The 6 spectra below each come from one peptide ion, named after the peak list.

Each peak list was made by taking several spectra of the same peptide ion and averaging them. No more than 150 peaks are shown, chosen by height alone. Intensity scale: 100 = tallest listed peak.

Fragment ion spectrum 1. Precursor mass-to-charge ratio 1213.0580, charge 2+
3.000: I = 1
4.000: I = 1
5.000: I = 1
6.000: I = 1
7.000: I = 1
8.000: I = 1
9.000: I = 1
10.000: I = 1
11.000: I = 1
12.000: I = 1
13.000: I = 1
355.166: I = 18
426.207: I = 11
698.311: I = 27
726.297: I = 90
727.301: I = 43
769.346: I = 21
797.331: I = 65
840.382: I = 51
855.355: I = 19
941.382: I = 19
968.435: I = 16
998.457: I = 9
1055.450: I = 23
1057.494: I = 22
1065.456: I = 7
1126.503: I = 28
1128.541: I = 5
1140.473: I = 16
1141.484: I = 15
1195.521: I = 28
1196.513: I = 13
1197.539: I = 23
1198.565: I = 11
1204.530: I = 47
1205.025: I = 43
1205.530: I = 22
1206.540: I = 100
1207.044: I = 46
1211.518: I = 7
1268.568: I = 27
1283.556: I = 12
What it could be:
- QDAAASQAAGSQAAAASQAAGSQAAAGH (confidence 90%)
Backbone bonds with an ion: 9 of 27; Stretches of unproven order: Q1-A13, A16-S17, G21-Q23, A25-H28
Peak annotations: 355.17 -> y4, 426.21 -> y5 +A, 698.31 -> y8 +GSQ, 769.35 -> y9 +A, 840.38 -> y10 +A, 968.44 -> y11 +Q, 1126.50 -> y13 +AS, 1197.54 -> y14 +A, 1268.57 -> y15 +A, 726.30 -> b8-17, 797.33 -> b9-17, 941.38 -> b11-17, 1140.47 -> b13-17, 1204.53 -> precursor-17(2+), 727.30 -> b8-17 isotope, 1141.48 -> b13-17 isotope, 1205.03 -> precursor-17(2+) isotope, 1205.53 -> precursor-17(2+) 2nd isotope

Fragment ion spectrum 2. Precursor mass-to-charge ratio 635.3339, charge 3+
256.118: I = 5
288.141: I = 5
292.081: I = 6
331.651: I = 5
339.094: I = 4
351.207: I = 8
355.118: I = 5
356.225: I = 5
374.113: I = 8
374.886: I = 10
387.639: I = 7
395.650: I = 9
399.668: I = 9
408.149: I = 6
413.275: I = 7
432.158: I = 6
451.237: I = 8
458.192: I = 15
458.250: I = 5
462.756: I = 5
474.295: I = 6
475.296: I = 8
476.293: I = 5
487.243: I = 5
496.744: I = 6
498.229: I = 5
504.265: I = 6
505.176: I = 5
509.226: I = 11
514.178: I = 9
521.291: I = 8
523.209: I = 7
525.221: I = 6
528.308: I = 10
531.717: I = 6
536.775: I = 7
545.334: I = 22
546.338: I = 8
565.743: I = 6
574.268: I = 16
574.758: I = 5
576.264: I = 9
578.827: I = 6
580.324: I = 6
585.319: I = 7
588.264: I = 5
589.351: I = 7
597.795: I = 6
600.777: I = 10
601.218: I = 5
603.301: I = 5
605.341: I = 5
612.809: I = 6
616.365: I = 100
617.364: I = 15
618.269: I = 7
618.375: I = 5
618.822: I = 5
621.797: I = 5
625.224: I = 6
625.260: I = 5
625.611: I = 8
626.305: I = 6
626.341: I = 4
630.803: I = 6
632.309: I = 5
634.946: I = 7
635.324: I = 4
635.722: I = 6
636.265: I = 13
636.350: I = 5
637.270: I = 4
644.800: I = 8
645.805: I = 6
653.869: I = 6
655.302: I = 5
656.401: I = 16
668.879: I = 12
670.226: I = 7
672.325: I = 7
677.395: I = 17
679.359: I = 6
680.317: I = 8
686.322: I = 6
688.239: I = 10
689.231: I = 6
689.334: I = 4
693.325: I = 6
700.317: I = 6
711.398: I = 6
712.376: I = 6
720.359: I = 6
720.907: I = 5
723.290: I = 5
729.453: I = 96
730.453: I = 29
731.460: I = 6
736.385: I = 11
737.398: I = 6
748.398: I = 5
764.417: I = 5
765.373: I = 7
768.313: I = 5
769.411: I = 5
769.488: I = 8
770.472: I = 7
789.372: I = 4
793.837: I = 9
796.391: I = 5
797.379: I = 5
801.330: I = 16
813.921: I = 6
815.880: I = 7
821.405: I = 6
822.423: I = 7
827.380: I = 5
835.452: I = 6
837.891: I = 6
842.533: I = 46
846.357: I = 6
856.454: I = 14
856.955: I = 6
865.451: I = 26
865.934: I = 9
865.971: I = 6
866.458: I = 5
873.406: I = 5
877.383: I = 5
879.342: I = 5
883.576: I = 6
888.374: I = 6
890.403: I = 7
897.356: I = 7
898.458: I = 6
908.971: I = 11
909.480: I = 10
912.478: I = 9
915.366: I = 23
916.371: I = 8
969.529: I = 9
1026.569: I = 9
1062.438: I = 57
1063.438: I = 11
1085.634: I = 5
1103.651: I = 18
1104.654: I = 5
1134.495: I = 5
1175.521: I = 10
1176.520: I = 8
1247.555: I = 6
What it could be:
- SSSDSSHLNFLLAASVLR (confidence 99%)
Backbone bonds with an ion: 13 of 17; Stretches of unproven order: S2-D4, S15-L17
Peak annotations: 474.30 -> y4, 545.33 -> y5 +A, 616.37 -> y6 +A, 729.45 -> y7 +L, 842.53 -> y8 +L, 1103.65 -> y10 +NF, 677.40 -> y12(2+) +HL, 720.91 -> y13(2+) +S, 764.42 -> y14(2+) +S, 908.97 -> y17(2+) +SSD, 688.24 -> b7, 801.33 -> b8 +L, 915.37 -> b9 +N, 458.19 -> b9(2+), 1062.44 -> b10 +F, 531.72 -> b10(2+), 1175.52 -> b11 +L, 588.26 -> b11(2+), 644.80 -> b12(2+) +L, 680.32 -> b13(2+) +A, 865.45 -> b17(2+), 528.31 -> y5-17, 356.23 -> y7-18(2+), 1085.63 -> y10-18, 668.88 -> y12-17(2+), 670.23 -> b7-18, 897.36 -> b9-18, 523.21 -> b10-17(2+), 635.32 -> precursor(3+), 546.34 -> y5 isotope, 617.36 -> y6 isotope, 618.38 -> y6 2nd isotope, 689.23 -> b7 isotope, 730.45 -> y7 isotope, 731.46 -> y7 2nd isotope, 909.48 -> y17(2+) isotope, 916.37 -> b9 isotope, 1063.44 -> b10 isotope, 1104.65 -> y10 isotope, 1176.52 -> b11 isotope

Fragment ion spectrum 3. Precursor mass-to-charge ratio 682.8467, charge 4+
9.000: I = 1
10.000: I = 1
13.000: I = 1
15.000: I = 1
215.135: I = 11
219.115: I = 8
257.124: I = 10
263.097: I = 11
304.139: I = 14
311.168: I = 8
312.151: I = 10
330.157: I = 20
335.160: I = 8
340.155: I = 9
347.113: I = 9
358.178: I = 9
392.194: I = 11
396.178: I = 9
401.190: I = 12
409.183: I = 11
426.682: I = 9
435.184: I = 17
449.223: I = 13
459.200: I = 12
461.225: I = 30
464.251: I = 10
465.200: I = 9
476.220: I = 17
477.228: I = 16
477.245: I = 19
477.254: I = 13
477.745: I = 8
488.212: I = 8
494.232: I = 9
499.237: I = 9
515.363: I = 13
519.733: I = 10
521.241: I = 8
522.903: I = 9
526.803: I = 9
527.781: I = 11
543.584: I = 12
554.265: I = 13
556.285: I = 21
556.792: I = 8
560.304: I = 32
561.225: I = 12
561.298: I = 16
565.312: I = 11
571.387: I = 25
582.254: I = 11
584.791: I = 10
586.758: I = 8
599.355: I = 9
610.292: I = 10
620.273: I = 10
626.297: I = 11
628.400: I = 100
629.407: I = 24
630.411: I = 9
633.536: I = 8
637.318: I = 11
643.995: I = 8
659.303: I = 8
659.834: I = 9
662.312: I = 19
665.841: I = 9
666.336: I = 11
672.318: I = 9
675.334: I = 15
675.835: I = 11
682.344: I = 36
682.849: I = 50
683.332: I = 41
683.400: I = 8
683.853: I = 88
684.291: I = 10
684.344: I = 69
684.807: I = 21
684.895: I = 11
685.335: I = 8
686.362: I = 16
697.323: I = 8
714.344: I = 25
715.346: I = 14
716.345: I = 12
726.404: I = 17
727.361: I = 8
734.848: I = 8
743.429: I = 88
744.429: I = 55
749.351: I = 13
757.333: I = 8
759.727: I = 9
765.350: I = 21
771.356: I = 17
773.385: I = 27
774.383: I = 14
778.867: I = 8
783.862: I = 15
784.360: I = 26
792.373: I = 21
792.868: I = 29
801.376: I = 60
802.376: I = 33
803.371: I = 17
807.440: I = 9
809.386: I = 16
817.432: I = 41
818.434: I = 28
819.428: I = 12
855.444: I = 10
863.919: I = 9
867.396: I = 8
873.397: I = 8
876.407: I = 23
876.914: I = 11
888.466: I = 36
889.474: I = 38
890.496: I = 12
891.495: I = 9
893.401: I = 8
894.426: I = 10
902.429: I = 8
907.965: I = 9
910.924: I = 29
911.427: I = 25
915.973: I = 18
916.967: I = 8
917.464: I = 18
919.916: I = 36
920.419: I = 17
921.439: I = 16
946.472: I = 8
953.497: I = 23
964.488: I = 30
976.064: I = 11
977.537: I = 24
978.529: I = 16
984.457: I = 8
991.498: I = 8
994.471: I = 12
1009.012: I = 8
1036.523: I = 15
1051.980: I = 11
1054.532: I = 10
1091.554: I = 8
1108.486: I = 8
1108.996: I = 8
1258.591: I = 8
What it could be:
- SGGRPTSASPSTATHTSPASFDGGLLLR (confidence 90%)
Backbone bonds with an ion: 12 of 27; Stretches of unproven order: S1-R4, P5-T6, S7-A8, S11-T14, H15-S17, P18-A19, G24-R28
Peak annotations: 571.39 -> y5, 628.40 -> y6 +G, 743.43 -> y7 +D, 890.50 -> y8 +F, 977.54 -> y9 +S, 915.97 -> y18(2+), 964.49 -> y19(2+) +P, 358.18 -> b4, 556.29 -> b6 +PT, 714.34 -> b8 +SA, 801.38 -> b9 +S, 401.19 -> b9(2+), 1258.59 -> b14, 792.37 -> b17(2+) +HTS, 876.41 -> b19(2+) +PA, 919.92 -> b20(2+) +S, 726.40 -> y7-17, 727.36 -> y14-17(2+), 863.92 -> y17-17(2+), 219.12 -> b5-18(2+), 697.32 -> b8-17, 784.36 -> b9-17, 392.19 -> b9-18(2+), 783.86 -> b17-17(2+), 867.40 -> b19-18(2+), 910.92 -> b20-18(2+), 984.46 -> b21-18(2+), 773.39 -> a9, 340.16 -> THT internal, 629.41 -> y6 isotope, 630.41 -> y6 2nd isotope, 715.35 -> b8 isotope, 716.35 -> b8 2nd isotope, 744.43 -> y7 isotope, 774.38 -> a9 isotope, 792.87 -> b17(2+) isotope, 802.38 -> b9 isotope, 803.37 -> b9 2nd isotope, 876.91 -> b19(2+) isotope, 891.50 -> y8 isotope, 911.43 -> b20-18(2+) isotope, 920.42 -> b20(2+) isotope, 978.53 -> y9 isotope

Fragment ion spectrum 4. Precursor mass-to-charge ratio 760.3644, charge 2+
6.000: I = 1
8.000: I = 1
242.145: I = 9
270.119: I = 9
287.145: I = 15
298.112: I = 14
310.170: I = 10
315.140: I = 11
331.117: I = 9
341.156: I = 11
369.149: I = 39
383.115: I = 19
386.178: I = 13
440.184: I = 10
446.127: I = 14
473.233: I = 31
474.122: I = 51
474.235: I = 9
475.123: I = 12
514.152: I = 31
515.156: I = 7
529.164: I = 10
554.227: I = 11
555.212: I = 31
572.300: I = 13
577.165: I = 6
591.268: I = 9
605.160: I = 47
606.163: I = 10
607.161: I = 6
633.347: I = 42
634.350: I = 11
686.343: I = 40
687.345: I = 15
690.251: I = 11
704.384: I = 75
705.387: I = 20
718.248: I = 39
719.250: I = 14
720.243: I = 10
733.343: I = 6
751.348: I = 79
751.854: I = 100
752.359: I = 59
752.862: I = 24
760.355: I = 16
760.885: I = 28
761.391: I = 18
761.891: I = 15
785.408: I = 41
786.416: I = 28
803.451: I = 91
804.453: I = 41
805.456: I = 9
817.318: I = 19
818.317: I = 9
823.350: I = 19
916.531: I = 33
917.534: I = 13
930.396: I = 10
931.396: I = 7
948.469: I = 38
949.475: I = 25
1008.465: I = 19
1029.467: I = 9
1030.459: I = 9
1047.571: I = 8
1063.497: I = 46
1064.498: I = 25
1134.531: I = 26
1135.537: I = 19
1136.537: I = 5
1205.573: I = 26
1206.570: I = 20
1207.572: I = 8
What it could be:
- QWAADYVNVYYK (confidence 99%)
Backbone bonds with an ion: 9 of 11; Stretches of unproven order: Q1-W2, Y11-K12
Peak annotations: 310.17 -> y2 +YK, 473.23 -> y3 +Y, 572.30 -> y4 +V, 686.34 -> y5 +N, 785.41 -> y6 +V, 948.47 -> y7 +Y, 1063.50 -> y8 +D, 1134.53 -> y9 +A, 1205.57 -> y10 +A, 315.14 -> b2 +QW, 386.18 -> b3 +A, 298.11 -> b2-17, 369.15 -> b3-17, 440.18 -> b4-17, 554.23 -> b5-18, 555.21 -> b5-17, 930.40 -> b8-18, 1029.47 -> b9-18, 287.15 -> a2, 751.35 -> precursor-18(2+), 760.36 -> precursor(2+), 474.24 -> y3 isotope, 687.35 -> y5 isotope, 751.85 -> precursor-18(2+) isotope, 752.36 -> precursor-18(2+) 2nd isotope, 752.86 -> precursor-18(2+) 3rd isotope, 786.42 -> y6 isotope, 931.40 -> b8-18 isotope, 949.48 -> y7 isotope, 1030.46 -> b9-18 isotope, 1064.50 -> y8 isotope, 1135.54 -> y9 isotope, 1136.54 -> y9 2nd isotope, 1206.57 -> y10 isotope, 1207.57 -> y10 2nd isotope

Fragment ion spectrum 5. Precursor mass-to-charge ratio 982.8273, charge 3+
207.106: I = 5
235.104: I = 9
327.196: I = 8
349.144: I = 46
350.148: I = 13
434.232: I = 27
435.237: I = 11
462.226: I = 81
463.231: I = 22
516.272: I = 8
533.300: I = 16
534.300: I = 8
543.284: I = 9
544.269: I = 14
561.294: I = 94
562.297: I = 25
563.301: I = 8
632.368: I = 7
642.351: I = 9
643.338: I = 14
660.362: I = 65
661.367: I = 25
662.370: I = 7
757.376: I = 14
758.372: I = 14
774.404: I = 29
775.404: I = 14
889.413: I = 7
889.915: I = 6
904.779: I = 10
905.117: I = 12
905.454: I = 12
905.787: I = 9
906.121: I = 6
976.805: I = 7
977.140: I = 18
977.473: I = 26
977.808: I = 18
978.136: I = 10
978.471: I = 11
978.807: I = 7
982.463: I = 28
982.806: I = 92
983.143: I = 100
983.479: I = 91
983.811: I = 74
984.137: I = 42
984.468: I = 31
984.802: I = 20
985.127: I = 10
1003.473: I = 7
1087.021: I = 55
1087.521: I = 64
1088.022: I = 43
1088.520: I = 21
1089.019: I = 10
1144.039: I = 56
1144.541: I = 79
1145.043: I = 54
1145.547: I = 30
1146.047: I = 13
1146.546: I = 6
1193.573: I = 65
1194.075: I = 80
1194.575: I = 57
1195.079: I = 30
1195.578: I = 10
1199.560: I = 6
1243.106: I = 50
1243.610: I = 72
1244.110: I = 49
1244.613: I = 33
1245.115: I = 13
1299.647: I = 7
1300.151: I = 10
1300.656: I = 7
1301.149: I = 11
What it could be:
- SFNIVVNPANISSGLHYFEVYGIDYK (confidence 90%)
Backbone bonds with an ion: 7 of 25; Stretches of unproven order: S1-F2, P8-I11, S12-K26
Peak annotations: 889.41 -> y15(2+), 1087.02 -> y19(2+), 1144.04 -> y20(2+) +N, 1193.57 -> y21(2+) +V, 1243.11 -> y22(2+) +V, 1299.65 -> y23(2+) +I, 904.78 -> y24(3+) +N, 235.10 -> b2 +SF, 349.14 -> b3 +N, 462.23 -> b4 +I, 561.29 -> b5 +V, 660.36 -> b6 +V, 774.40 -> b7 +N, 543.28 -> b5-18, 544.27 -> b5-17, 642.35 -> b6-18, 643.34 -> b6-17, 757.38 -> b7-17, 434.23 -> a4, 533.30 -> a5, 632.37 -> a6, 976.81 -> precursor-18(3+), 977.14 -> precursor-17(3+), 982.81 -> precursor(3+), 327.20 -> NIV internal, 350.15 -> b3 isotope, 435.24 -> a4 isotope, 463.23 -> b4 isotope, 534.30 -> a5 isotope, 562.30 -> b5 isotope, 563.30 -> b5 2nd isotope, 661.37 -> b6 isotope, 662.37 -> b6 2nd isotope, 775.40 -> b7 isotope, 889.92 -> y15(2+) isotope, 905.12 -> y24(3+) isotope, 905.45 -> y24(3+) 2nd isotope, 905.79 -> y24(3+) 3rd isotope, 977.47 -> precursor-17(3+) isotope, 977.81 -> precursor-17(3+) 2nd isotope, 978.14 -> precursor-17(3+) 3rd isotope, 983.14 -> precursor(3+) isotope, 983.48 -> precursor(3+) 2nd isotope, 983.81 -> precursor(3+) 3rd isotope, 1087.52 -> y19(2+) isotope, 1088.02 -> y19(2+) 2nd isotope, 1088.52 -> y19(2+) 3rd isotope, 1144.54 -> y20(2+) isotope, 1145.04 -> y20(2+) 2nd isotope, 1145.55 -> y20(2+) 3rd isotope, 1194.08 -> y21(2+) isotope, 1194.58 -> y21(2+) 2nd isotope, 1195.08 -> y21(2+) 3rd isotope, 1243.61 -> y22(2+) isotope, 1244.11 -> y22(2+) 2nd isotope, 1244.61 -> y22(2+) 3rd isotope, 1300.15 -> y23(2+) isotope, 1300.66 -> y23(2+) 2nd isotope, 1301.15 -> y23(2+) 3rd isotope

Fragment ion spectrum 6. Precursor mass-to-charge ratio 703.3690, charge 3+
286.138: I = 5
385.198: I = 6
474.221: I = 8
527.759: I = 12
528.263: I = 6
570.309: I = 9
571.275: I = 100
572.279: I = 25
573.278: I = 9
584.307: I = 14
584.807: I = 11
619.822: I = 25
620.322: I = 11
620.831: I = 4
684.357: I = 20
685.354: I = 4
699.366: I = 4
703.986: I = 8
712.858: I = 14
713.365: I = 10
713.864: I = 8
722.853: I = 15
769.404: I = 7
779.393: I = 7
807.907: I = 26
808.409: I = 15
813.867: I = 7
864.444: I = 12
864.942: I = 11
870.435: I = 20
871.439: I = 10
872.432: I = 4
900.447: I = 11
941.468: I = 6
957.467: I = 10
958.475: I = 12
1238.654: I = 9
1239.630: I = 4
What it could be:
- TLAGHSSFVGPLAWIPPSDR (confidence 90%)
Backbone bonds with an ion: 8 of 19; Stretches of unproven order: T1-V9, P17-R20
Peak annotations: 474.22 -> y4, 571.28 -> y5 +P, 286.14 -> y5(2+), 684.36 -> y6 +I, 870.44 -> y7 +W, 941.47 -> y8 +A, 900.45 -> b9, 957.47 -> b10 +G, 527.76 -> b11(2+) +P, 584.31 -> b12(2+) +L, 1238.65 -> b13 +A, 619.82 -> b13(2+), 712.86 -> b14(2+) +W, 769.40 -> b15(2+) +I, 958.48 -> b19-18(2+), 528.26 -> b11(2+) isotope, 572.28 -> y5 isotope, 573.28 -> y5 2nd isotope, 584.81 -> b12(2+) isotope, 620.32 -> b13(2+) isotope, 620.83 -> b13(2+) 2nd isotope, 685.35 -> y6 isotope, 713.37 -> b14(2+) isotope, 713.86 -> b14(2+) 2nd isotope, 871.44 -> y7 isotope, 872.43 -> y7 2nd isotope

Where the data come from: Species sampled: Zea mays. Ions fragmented via CID.